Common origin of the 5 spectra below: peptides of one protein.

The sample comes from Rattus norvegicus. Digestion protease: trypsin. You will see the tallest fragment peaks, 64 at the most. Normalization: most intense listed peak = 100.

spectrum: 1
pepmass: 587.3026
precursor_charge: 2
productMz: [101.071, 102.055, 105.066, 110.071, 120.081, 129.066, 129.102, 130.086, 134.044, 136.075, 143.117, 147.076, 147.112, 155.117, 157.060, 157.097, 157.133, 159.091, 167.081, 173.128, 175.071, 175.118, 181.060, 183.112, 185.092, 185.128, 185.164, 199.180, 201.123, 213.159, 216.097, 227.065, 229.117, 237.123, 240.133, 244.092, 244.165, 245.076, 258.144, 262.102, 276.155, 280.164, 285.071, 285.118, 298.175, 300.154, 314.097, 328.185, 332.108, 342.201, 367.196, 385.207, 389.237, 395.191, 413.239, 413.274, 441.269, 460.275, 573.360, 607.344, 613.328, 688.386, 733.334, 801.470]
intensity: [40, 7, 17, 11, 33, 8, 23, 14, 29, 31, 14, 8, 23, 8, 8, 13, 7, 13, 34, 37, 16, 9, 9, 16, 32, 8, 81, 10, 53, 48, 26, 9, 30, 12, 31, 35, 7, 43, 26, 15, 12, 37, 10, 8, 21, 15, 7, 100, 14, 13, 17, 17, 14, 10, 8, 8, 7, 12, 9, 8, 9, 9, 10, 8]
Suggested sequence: VLDLPSLSSQD (99%)
Peak assignments: y1 at 134.044 | y2 at 262.102 | y7 at 733.334 | b2 at 213.159 | b3 at 328.185 | b4 at 441.269 | y2-H2O at 244.092 | y2-NH3 at 245.076 | y3-NH3 at 332.108 | b6-H2O at 607.344 | a2 at 185.164 | a4 at 413.274 | internal LPS-H2O at 280.164 | internal LPS at 298.175 | internal LDL at 342.201 | internal PSLS at 385.207 | imm. Q at 101.071

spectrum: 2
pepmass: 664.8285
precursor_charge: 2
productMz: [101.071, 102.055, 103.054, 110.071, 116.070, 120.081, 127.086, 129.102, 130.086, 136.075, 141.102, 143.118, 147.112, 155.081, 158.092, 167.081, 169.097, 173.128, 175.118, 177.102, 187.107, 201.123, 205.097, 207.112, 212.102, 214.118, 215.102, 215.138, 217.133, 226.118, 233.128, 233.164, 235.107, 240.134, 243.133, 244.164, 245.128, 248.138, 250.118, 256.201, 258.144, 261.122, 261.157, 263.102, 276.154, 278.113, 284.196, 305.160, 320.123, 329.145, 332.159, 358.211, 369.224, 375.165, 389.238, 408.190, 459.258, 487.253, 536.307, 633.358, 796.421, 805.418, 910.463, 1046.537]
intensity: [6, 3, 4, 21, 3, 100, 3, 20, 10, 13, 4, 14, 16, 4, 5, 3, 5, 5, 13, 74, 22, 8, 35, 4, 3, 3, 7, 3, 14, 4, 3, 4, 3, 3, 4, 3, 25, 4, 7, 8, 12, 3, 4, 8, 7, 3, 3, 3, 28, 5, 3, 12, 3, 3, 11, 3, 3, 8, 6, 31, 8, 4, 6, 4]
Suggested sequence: GFDVNYPFLEK (99%)
Peak assignments: y1 at 147.112 | y2 at 276.154 | y3 at 389.238 | y4 at 536.307 | y5 at 633.358 | y6 at 796.421 | y7 at 910.463 | b2 at 205.097 | b3 at 320.123 | y1-H2O at 129.102 | y1-NH3 at 130.086 | y2-H2O at 258.144 | a2 at 177.102 | internal DV-CO at 187.107 | internal VN at 214.118 | internal DV at 215.102 | internal LE-CO at 215.138 | internal PF-CO at 217.133 | internal YP-CO at 233.128 | internal FL-CO at 233.164 | internal FD-CO at 235.107 | internal LE at 243.133 | internal PF at 245.128 | internal NY-CO at 250.118 | internal YP at 261.122 | internal FL at 261.157 | internal FD at 263.102 | internal NY at 278.113 | internal DVN at 329.145 | internal PFL at 358.211 | internal NYP at 375.165 | internal YPF at 408.190 | internal PFLE at 487.253 | imm. E at 102.055 | imm. F at 120.081 | imm. Y at 136.075

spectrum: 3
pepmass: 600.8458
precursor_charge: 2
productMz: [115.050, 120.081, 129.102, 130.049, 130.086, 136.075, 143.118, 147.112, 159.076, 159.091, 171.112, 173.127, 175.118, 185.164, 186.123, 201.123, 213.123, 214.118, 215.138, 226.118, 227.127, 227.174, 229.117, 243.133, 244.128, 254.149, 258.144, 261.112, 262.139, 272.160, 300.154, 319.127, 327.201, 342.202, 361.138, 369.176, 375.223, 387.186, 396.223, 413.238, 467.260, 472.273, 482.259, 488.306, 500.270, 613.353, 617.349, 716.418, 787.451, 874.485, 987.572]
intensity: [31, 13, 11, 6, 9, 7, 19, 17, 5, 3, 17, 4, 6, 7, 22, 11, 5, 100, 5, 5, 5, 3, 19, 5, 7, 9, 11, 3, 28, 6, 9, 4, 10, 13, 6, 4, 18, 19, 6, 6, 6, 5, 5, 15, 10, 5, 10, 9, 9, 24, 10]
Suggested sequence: [Carbamyl]-AVLSAVELLDK (85%); alternatively something unlisted (15%)
Peak assignments: y1 at 147.112 | y2 at 262.139 | y3 at 375.223 | y4 at 488.306 | y5 at 617.349 | y6 at 716.418 | y7 at 787.451 | y8 at 874.485 | y9 at 987.572 | b1 at 115.050 | b2 at 214.118 | b3 at 327.201 | y1-H2O at 129.102 | y1-NH3 at 130.086 | y2-H2O at 244.128 | b4-H2O at 396.223 | b5-H2O at 467.260 | a2 at 186.123 | internal AV-CO at 143.118 | internal SA at 159.076 | internal AV at 171.112 | internal LS-CO at 173.127 | internal LS at 201.123 | internal EL-CO at 215.138 | internal LL at 227.174 | internal VE at 229.117 | internal EL at 243.133 | internal LSA-H2O at 254.149 | internal SAV at 258.144 | internal LSA at 272.160 | internal AVE at 300.154 | internal VEL at 342.202 | internal SAVE at 387.186 | internal AVEL at 413.238

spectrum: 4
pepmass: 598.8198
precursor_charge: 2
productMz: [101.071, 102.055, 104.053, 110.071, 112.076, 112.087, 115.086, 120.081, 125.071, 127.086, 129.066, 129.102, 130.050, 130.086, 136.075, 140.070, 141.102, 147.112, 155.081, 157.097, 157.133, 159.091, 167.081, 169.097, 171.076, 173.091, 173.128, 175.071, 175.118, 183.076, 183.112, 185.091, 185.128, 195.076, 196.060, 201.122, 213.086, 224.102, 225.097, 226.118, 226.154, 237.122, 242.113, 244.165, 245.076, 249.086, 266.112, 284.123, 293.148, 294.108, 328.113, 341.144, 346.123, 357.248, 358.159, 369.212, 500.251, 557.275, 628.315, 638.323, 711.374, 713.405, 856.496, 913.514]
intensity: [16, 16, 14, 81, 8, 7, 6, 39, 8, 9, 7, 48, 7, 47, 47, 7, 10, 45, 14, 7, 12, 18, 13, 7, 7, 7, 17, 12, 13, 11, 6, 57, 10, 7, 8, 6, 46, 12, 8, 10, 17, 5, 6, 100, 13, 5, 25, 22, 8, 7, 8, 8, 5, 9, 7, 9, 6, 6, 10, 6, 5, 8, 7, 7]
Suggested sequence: DPAGPSLAMLPK (99%)
Peak assignments: y1 at 147.112 | y2 at 244.165 | y3 at 357.248 | y8 at 856.496 | y9 at 913.514 | b2 at 213.086 | b3 at 284.123 | b4 at 341.144 | y1-H2O at 129.102 | y1-NH3 at 130.086 | y2-H2O at 226.154 | b2-H2O at 195.076 | b3-H2O at 266.112 | a2 at 185.091 | internal GPS-H2O at 224.102 | internal PAG at 226.118 | internal GPS at 242.113 | internal PSLA at 369.212 | internal PSLAM at 500.251 | imm. M at 104.053

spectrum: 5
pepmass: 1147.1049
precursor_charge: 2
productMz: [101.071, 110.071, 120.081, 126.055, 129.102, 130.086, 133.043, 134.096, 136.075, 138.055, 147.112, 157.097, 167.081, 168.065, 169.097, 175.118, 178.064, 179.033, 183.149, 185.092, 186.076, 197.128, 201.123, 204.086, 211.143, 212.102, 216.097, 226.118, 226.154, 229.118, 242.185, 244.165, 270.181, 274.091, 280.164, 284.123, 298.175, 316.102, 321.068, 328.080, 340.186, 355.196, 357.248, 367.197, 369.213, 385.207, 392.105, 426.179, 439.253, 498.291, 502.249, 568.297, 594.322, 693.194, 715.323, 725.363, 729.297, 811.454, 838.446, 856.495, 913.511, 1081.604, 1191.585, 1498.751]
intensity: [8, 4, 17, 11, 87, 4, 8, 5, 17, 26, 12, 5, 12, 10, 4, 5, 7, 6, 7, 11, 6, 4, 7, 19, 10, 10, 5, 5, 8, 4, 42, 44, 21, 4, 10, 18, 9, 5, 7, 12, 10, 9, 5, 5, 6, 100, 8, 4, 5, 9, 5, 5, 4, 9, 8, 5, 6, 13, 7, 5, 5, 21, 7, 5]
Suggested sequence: [Carbamidomethyl]-VLDLPSLSSQDPAGPSLAMLPK (85%); alternatively something unlisted (15%)
Peak assignments: y1 at 147.112 | y2 at 244.165 | y3 at 357.248 | y8 at 856.495 | y9 at 913.511 | y11 at 1081.604 | y15 at 1498.751 | b1 at 157.097 | b2 at 270.181 | b3 at 385.207 | b4 at 498.291 | y1-NH3 at 130.086 | y2-H2O at 226.154 | b3-H2O at 367.197 | a1 at 129.102 | a2 at 242.185 | internal PS-H2O at 167.081 | internal PA at 169.097 | internal LP-CO at 183.149 | internal PS at 185.092 | internal SL at 201.123 | internal LP at 211.143 | internal SQ at 216.097 | internal PAG at 226.118 | internal LD at 229.118 | internal LPS-H2O at 280.164 | internal DPA at 284.123 | internal LPS at 298.175 | internal GPSL at 355.196 | internal PSLA at 369.213 | internal LDLP at 439.253 | imm. Q at 101.071

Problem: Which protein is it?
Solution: Inter alpha-trypsin inhibitor, heavy chain 4 (Itih4, F7EYF5).

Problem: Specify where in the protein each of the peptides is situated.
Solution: AVLSAVELLDK (355-365), GFDVNYPFLEK (418-428), VLDLPSLSSQD (700-710), VLDLPSLSSQDPAGPSLAMLPK (700-721), DPAGPSLAMLPK (710-721).

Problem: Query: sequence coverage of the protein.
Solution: They account for 44 of the protein's 933 residues (5%).